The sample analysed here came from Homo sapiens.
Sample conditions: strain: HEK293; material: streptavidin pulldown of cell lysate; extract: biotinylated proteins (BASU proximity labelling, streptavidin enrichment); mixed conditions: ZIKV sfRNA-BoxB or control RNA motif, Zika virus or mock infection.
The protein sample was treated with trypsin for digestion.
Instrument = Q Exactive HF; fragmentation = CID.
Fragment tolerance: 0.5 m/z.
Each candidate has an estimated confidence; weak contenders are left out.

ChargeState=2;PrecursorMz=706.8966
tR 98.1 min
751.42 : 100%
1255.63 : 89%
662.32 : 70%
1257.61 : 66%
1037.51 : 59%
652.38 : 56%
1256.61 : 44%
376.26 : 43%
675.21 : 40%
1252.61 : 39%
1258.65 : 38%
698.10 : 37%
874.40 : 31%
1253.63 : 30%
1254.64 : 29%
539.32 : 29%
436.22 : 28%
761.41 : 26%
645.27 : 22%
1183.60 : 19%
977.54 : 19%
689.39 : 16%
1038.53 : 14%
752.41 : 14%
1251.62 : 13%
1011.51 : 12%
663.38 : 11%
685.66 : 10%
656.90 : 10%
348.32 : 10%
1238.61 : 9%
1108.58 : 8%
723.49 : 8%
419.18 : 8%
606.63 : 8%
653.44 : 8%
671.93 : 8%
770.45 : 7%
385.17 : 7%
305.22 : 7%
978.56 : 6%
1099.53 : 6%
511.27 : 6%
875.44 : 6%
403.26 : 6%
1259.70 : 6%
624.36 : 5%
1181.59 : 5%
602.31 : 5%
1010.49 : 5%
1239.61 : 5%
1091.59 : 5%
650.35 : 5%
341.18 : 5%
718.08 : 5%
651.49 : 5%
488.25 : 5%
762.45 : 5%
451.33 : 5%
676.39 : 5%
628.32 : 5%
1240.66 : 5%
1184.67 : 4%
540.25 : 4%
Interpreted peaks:
y2-NH3+ 305.22
a1+ 348.32
b1+ 376.26
y3-NH3+ 419.18
y3+ 436.22
a2+ 511.27
b2+ 539.32
b2+ isotope 540.25
a3+ 624.36
y5-NH3+ 645.27
b3+ 652.38
b3+ isotope 653.44
y5+ 662.32
y5+ isotope 663.38
parent-H2O++ 698.10
a4+ 723.49
b4+ 751.42
b4+ isotope 752.41
y6+ 761.41
y6+ isotope 762.45
y7+ 874.40
y7+ isotope 875.44
b6+ 977.54
b6+ isotope 978.56
y8+ 1037.51
y8+ isotope 1038.53
b7+ 1091.59
b8+ 1238.61
b8+ isotope 1239.61
Peptide: [+304.2071]-AYLVPENFR (confident)
PTMs: a TMTpro tag on the N-terminus
Cleavages seen: 7 of 8
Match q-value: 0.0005
From protein: E3 ubiquitin-protein ligase ZNF598 (ZNF598, Q86UK7)
Location: 746-754
Organism: Homo sapiens